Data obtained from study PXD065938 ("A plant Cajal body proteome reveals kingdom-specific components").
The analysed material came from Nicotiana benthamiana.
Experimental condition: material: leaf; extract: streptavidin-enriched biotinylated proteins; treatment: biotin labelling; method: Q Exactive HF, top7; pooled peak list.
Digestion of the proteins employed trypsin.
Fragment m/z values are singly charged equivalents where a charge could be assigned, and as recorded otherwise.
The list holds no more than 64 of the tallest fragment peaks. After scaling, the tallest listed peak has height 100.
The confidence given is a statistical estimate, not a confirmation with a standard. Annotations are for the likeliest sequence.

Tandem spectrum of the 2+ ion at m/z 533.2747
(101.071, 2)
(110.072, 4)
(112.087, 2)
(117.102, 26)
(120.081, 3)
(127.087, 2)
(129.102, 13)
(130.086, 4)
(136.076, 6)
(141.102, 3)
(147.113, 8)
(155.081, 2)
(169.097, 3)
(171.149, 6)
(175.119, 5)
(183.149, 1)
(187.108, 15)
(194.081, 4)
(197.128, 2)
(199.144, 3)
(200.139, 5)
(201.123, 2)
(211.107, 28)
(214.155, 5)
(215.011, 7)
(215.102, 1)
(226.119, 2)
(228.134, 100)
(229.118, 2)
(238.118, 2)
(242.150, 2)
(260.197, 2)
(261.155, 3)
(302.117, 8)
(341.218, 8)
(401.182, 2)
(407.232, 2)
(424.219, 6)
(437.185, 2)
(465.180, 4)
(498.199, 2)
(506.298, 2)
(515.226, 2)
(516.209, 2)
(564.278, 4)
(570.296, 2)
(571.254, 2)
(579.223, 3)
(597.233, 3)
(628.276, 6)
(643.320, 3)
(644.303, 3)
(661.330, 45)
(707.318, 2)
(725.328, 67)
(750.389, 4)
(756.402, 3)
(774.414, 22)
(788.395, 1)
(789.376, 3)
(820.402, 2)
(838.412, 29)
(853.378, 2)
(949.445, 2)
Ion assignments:
ion	m/z
imm Q	101.071
int. PG-CO	127.087
y1-H2O+	129.102
y1-NH3+	130.086
imm Y	136.076
y1+	147.113
int. PG	155.081
a2+	200.139
b2-NH3+	211.107
int. QL-CO	214.155
b2+	228.134
int. QL	242.150
y2+	261.155
int. PGM(ox)	302.117
b3+	341.218
y3+	424.219
int. PGM(ox)Y	465.180
y5-CH4SO+	564.278
y4+	571.254
int. PGM(ox)YN	579.223
y5+	628.276
y6-CH4SO+	661.330
y6+	725.328
y7-CH4SO+	774.414
y7+	838.412
y8-NH3+	949.445
ID: VQLPGM(ox)YNK 0.99
Modified residues: oxidation on M6
Calculated mass: 1064.5325 Da
Precursor mass error: +2.2 ppm
Intensity explained: 74%
Cleavages seen: 7 of 8